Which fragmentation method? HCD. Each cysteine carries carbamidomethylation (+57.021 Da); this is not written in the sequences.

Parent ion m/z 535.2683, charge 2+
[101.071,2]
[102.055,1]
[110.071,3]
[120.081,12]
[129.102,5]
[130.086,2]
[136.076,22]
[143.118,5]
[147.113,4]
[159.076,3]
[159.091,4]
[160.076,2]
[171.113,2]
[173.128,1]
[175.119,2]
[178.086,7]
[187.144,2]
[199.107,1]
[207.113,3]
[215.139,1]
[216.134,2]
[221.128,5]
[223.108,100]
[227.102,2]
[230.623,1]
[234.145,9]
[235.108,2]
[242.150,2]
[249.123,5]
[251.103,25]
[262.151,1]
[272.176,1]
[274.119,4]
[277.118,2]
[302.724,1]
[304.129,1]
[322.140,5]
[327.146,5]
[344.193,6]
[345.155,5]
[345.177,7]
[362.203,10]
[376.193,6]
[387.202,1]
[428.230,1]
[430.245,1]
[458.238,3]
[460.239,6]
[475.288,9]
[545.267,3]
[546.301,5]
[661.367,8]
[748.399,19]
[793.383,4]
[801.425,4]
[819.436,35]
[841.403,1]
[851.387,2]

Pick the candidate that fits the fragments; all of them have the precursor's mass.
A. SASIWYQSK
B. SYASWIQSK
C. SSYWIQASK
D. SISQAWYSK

B, that is, SYASWIQSK.

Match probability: 0.99
Assignments:
147.113	y1+
234.145	y2+
362.203	y3+
475.288	y4+
661.367	y5+
748.399	y6+
819.436	y7+
251.103	b2+
322.140	b3+
129.102	y1-H2O+
130.086	y1-NH3+
216.134	y2-H2O+
344.193	y3-H2O+
345.177	y3-NH3+
801.425	y7-H2O+
304.129	b3-H2O+
223.108	a2+
159.076	int. AS
207.113	int. YA-CO
235.108	int. YA
242.150	int. IQ
274.119	int. SW
327.146	int. ASW-H2O
345.155	int. ASW
387.202	int. SWI
428.230	int. WIQ
458.238	int. ASWI
101.071	immonium Q
136.076	immonium Y
159.091	immonium W